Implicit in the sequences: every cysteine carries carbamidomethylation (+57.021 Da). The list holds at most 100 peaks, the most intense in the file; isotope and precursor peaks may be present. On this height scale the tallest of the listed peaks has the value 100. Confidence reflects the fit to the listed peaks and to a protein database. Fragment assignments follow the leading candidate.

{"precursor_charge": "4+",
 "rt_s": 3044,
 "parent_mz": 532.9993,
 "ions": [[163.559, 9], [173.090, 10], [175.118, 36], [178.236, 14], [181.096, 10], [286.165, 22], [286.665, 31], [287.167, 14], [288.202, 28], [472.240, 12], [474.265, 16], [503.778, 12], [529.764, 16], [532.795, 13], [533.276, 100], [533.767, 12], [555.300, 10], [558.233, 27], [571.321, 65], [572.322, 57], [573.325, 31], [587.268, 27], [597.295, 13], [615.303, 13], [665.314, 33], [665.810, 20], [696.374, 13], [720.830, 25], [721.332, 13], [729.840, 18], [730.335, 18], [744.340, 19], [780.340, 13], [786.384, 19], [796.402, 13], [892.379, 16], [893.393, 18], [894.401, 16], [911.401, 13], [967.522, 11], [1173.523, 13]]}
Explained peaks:
175.118	y1 +R
615.303	y5
744.340	y6 +E
472.240	y8 2+ +AK
529.764	y9 2+ +D
1173.523	y10 +D
587.268	y10 2+
665.314	y12 2+ +GV
729.840	y13 2+ +E
786.384	y14 2+ +I
558.233	b6
597.295	y5-H2O
720.830	y13-H2O 2+
665.810	y12 2+ isotope
721.332	y13-H2O 2+ isotope
730.335	y13 2+ isotope
Suggested sequence: QGGSPMIEGVDDAKEMAHTR [90%]
Modified residues: none
Formula: C86H141N27O32S2
Monoisotopic mass: 2127.9677 Da
Mass error: +0.2 ppm
Backbone bonds with an ion: 9 of 19
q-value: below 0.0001
Order taken from the database: Q1-M6, G9-V10, A13-K14, M16-T19

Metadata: Biological source: Mus musculus. Digestion protease: trypsin. Acquisition details: instrument Orbitrap Fusion Lumos, fragmentation HCD.